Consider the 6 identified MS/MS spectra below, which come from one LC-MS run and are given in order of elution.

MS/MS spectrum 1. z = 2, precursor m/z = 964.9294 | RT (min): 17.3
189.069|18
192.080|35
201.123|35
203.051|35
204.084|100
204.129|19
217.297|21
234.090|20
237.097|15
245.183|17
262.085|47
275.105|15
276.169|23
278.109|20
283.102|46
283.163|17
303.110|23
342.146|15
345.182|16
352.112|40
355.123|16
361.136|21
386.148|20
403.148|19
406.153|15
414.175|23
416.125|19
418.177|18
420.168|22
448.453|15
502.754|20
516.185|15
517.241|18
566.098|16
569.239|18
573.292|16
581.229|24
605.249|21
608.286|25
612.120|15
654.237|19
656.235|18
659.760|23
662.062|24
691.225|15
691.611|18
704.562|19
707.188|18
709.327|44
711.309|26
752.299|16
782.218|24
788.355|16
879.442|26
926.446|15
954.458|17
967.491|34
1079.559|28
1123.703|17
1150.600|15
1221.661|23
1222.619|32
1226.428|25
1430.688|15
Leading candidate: SC[+71.0371]QGSC[+71.0371]AALSGLTGC[+71.0371]TTR
Estimated confidence: probable
Peak assignments:
189.069|18 ?
192.080|35 ?
201.123|35 ?
203.051|35 ?
204.084|100 ?
204.129|19 ?
217.297|21 ?
234.090|20 a2+
237.097|15 ?
245.183|17 ?
262.085|47 b2+
275.105|15 ?
276.169|23 y2+
278.109|20 ?
283.102|46 ?
283.163|17 ?
303.110|23 ?
342.146|15 ?
345.182|16 ?
352.112|40 ?
355.123|16 ?
361.136|21 ?
386.148|20 ?
403.148|19 ?
406.153|15 ?
414.175|23 ?
416.125|19 ?
418.177|18 ?
420.168|22 ?
448.453|15 ?
502.754|20 ?
516.185|15 b5-H2O+
517.241|18 ?
566.098|16 ?
569.239|18 ?
573.292|16 ?
581.229|24 ?
605.249|21 ?
608.286|25 y5+
612.120|15 ?
654.237|19 ?
656.235|18 ?
659.760|23 ?
662.062|24 ?
691.225|15 b6-NH3+
691.611|18 ?
704.562|19 ?
707.188|18 ?
709.327|44 y6+
711.309|26 ?
752.299|16 ?
782.218|24 ?
788.355|16 ?
879.442|26 y8+
926.446|15 ?
954.458|17 ?
967.491|34 ?
1079.559|28 y10+
1123.703|17 ?
1150.600|15 y11+
1221.661|23 ?
1222.619|32 ?
1226.428|25 ?
1430.688|15 ?

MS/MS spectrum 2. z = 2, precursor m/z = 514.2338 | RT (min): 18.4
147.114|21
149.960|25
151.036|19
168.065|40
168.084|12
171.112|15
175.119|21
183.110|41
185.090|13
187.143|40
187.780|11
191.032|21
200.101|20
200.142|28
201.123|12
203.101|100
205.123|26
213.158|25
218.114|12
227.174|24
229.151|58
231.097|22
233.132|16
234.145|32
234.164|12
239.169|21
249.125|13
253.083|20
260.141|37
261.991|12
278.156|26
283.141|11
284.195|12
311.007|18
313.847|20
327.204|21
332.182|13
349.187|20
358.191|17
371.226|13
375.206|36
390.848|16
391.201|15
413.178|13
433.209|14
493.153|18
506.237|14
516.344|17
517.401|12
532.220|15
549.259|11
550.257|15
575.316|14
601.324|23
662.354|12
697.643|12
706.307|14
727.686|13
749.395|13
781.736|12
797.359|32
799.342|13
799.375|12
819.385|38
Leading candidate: TETFC[+71.0371]PMK
Estimated confidence: probable
Peak assignments:
147.114|21 y1+
149.960|25 ?
151.036|19 ?
168.065|40 ?
168.084|12 ?
171.112|15 ?
175.119|21 ?
183.110|41 ?
185.090|13 ?
187.143|40 ?
187.780|11 ?
191.032|21 ?
200.101|20 ?
200.142|28 ?
201.123|12 ?
203.101|100 a2+
205.123|26 ?
213.158|25 ?
218.114|12 ?
227.174|24 ?
229.151|58 ?
231.097|22 b2+
233.132|16 ?
234.145|32 ?
234.164|12 ?
239.169|21 ?
249.125|13 ?
253.083|20 ?
260.141|37 y2-H2O+
261.991|12 ?
278.156|26 y2+
283.141|11 ?
284.195|12 ?
311.007|18 ?
313.847|20 ?
327.204|21 ?
332.182|13 ?
349.187|20 ?
358.191|17 ?
371.226|13 ?
375.206|36 y3+
390.848|16 ?
391.201|15 ?
413.178|13 ?
433.209|14 ?
493.153|18 ?
506.237|14 ?
516.344|17 ?
517.401|12 ?
532.220|15 y4-NH3+
549.259|11 y4+
550.257|15 ?
575.316|14 ?
601.324|23 ?
662.354|12 ?
697.643|12 ?
706.307|14 ?
727.686|13 ?
749.395|13 ?
781.736|12 ?
797.359|32 y6+
799.342|13 ?
799.375|12 ?
819.385|38 ?

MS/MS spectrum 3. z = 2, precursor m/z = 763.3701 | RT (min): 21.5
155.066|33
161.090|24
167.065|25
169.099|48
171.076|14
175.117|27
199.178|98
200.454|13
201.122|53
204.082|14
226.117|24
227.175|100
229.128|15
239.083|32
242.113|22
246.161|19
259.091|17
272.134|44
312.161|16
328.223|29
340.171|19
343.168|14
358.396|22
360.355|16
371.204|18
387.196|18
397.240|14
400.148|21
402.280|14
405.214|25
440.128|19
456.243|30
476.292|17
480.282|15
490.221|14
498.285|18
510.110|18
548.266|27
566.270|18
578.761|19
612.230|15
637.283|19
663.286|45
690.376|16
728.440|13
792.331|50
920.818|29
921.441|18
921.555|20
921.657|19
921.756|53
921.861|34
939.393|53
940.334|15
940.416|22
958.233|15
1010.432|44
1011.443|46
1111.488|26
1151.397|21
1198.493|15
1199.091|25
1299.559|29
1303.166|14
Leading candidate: LLTSTAFEDC[+71.0371]QAR
Estimated confidence: probable
Peak assignments:
155.066|33 ?
161.090|24 ?
167.065|25 ?
169.099|48 ?
171.076|14 ?
175.117|27 y1+
199.178|98 a2+
200.454|13 ?
201.122|53 ?
204.082|14 ?
226.117|24 ?
227.175|100 b2+
229.128|15 y2-NH3+
239.083|32 ?
242.113|22 ?
246.161|19 ?
259.091|17 ?
272.134|44 ?
312.161|16 ?
328.223|29 b3+
340.171|19 ?
343.168|14 ?
358.396|22 ?
360.355|16 ?
371.204|18 ?
387.196|18 ?
397.240|14 b4-H2O+
400.148|21 ?
402.280|14 ?
405.214|25 ?
440.128|19 ?
456.243|30 ?
476.292|17 ?
480.282|15 ?
490.221|14 ?
498.285|18 b5-H2O+
510.110|18 ?
548.266|27 y4+
566.270|18 ?
578.761|19 ?
612.230|15 ?
637.283|19 ?
663.286|45 y5+
690.376|16 ?
728.440|13 ?
792.331|50 y6+
920.818|29 ?
921.441|18 ?
921.555|20 ?
921.657|19 ?
921.756|53 ?
921.861|34 ?
939.393|53 y7+
940.334|15 ?
940.416|22 ?
958.233|15 ?
1010.432|44 y8+
1011.443|46 y8+ isotope
1111.488|26 y9+
1151.397|21 ?
1198.493|15 y10+
1199.091|25 ?
1299.559|29 y11+
1303.166|14 ?

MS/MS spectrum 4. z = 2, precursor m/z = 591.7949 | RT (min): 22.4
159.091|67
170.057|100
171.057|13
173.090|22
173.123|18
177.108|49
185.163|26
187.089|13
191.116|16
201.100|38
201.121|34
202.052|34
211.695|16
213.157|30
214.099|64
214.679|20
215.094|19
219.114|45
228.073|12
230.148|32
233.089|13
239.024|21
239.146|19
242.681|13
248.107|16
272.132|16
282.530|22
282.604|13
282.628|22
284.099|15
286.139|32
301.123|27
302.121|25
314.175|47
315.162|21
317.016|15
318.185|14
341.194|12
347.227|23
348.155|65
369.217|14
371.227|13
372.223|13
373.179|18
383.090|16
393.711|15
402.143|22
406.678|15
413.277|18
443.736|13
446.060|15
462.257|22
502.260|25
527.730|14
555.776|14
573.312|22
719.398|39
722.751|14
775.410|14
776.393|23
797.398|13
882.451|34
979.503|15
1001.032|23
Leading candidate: WNYGSLDTVK
Estimated confidence: probable
Peak assignments:
159.091|67 Imm-W
170.057|100 ?
171.057|13 ?
173.090|22 ?
173.123|18 ?
177.108|49 ?
185.163|26 ?
187.089|13 ?
191.116|16 ?
201.100|38 ?
201.121|34 ?
202.052|34 ?
211.695|16 ?
213.157|30 ?
214.099|64 ?
214.679|20 ?
215.094|19 ?
219.114|45 ?
228.073|12 ?
230.148|32 ?
233.089|13 ?
239.024|21 ?
239.146|19 ?
242.681|13 ?
248.107|16 ?
272.132|16 ?
282.530|22 ?
282.604|13 ?
282.628|22 ?
284.099|15 b2-NH3+
286.139|32 ?
301.123|27 ?
302.121|25 ?
314.175|47 ?
315.162|21 ?
317.016|15 ?
318.185|14 ?
341.194|12 ?
347.227|23 y3+
348.155|65 ?
369.217|14 ?
371.227|13 ?
372.223|13 ?
373.179|18 ?
383.090|16 ?
393.711|15 ?
402.143|22 ?
406.678|15 ?
413.277|18 ?
443.736|13 ?
446.060|15 ?
462.257|22 y4+
502.260|25 ?
527.730|14 ?
555.776|14 ?
573.312|22 ?
719.398|39 y7+
722.751|14 ?
775.410|14 ?
776.393|23 ?
797.398|13 ?
882.451|34 y8+
979.503|15 ?
1001.032|23 ?

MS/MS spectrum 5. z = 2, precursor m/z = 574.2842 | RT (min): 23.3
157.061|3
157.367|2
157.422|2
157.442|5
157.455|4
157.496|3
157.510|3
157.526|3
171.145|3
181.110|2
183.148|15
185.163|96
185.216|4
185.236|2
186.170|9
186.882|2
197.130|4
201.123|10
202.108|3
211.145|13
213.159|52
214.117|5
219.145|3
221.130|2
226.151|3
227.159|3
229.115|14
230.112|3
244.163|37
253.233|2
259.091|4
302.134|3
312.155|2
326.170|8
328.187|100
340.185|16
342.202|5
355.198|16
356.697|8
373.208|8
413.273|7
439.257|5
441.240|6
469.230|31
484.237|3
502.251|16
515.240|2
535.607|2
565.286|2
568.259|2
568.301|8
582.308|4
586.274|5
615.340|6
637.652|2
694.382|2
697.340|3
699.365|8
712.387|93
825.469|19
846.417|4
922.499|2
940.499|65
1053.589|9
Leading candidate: SDVFLAC[+71.0371]HGK
Estimated confidence: probable
Peak assignments:
157.061|3 ?
157.367|2 ?
157.422|2 ?
157.442|5 ?
157.455|4 ?
157.496|3 ?
157.510|3 ?
157.526|3 ?
171.145|3 ?
181.110|2 ?
183.148|15 ?
185.163|96 ?
185.216|4 ?
185.236|2 ?
186.170|9 ?
186.882|2 ?
197.130|4 ?
201.123|10 ?
202.108|3 ?
211.145|13 ?
213.159|52 ?
214.117|5 ?
219.145|3 ?
221.130|2 ?
226.151|3 ?
227.159|3 ?
229.115|14 ?
230.112|3 ?
244.163|37 ?
253.233|2 ?
259.091|4 ?
302.134|3 b3+
312.155|2 ?
326.170|8 ?
328.187|100 ?
340.185|16 ?
342.202|5 ?
355.198|16 ?
356.697|8 ?
373.208|8 ?
413.273|7 ?
439.257|5 ?
441.240|6 ?
469.230|31 ?
484.237|3 ?
502.251|16 ?
515.240|2 y4+
535.607|2 ?
565.286|2 parent-H2O++
568.259|2 ?
568.301|8 ?
582.308|4 ?
586.274|5 y5+
615.340|6 ?
637.652|2 ?
694.382|2 ?
697.340|3 ?
699.365|8 y6+
712.387|93 ?
825.469|19 ?
846.417|4 y7+
922.499|2 ?
940.499|65 ?
1053.589|9 ?

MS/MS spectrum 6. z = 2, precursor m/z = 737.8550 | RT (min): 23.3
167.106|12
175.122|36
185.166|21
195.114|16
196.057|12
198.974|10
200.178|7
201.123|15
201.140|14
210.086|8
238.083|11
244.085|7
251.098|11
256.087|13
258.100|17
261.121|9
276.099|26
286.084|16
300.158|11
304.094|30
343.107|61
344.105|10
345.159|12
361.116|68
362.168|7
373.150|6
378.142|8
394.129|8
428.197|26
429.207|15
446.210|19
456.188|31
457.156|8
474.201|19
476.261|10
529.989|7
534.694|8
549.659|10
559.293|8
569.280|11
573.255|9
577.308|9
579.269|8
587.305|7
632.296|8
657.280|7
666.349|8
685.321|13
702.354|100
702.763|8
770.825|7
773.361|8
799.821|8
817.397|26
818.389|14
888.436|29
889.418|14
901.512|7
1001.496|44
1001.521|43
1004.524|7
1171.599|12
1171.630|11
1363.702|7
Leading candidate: EC[+71.0371]GILADPEGPFR
Estimated confidence: probable
Peak assignments:
167.106|12 ?
175.122|36 y1+
185.166|21 ?
195.114|16 ?
196.057|12 ?
198.974|10 ?
200.178|7 ?
201.123|15 ?
201.140|14 ?
210.086|8 ?
238.083|11 ?
244.085|7 ?
251.098|11 ?
256.087|13 ?
258.100|17 ?
261.121|9 ?
276.099|26 a2+
286.084|16 b2-H2O+
300.158|11 ?
304.094|30 b2+
343.107|61 b3-H2O+
344.105|10 ?
345.159|12 int C[+71.0371]GI
361.116|68 b3+
362.168|7 ?
373.150|6 ?
378.142|8 ?
394.129|8 ?
428.197|26 ?
429.207|15 ?
446.210|19 ?
456.188|31 b4-H2O+
457.156|8 ?
474.201|19 b4+
476.261|10 y4+
529.989|7 ?
534.694|8 ?
549.659|10 ?
559.293|8 ?
569.280|11 b5-H2O+
573.255|9 ?
577.308|9 y11-H2O++
579.269|8 ?
587.305|7 y5-H2O+
632.296|8 ?
657.280|7 ?
666.349|8 ?
685.321|13 y6-NH3+
702.354|100 y6+
702.763|8 ?
770.825|7 ?
773.361|8 b7+
799.821|8 ?
817.397|26 y7+
818.389|14 ?
888.436|29 y8+
889.418|14 ?
901.512|7 ?
1001.496|44 y9+
1001.521|43 ?
1004.524|7 ?
1171.599|12 y11+
1171.630|11 ?
1363.702|7 ?

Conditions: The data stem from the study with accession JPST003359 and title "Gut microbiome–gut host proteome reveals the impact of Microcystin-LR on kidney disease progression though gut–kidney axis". The study asks how the cyanotoxin microcystin-LR affects chronic kidney disease progression through the gut–kidney axis, using gut microbiome and gut host proteome profiling. Animals were in four groups: control, microcystin-LR exposure, adenine-induced kidney disease, and adenine plus microcystin-LR, with repeat injections per animal. Sample details: treatment: no microcystin-LR. Proteolysis: trypsin.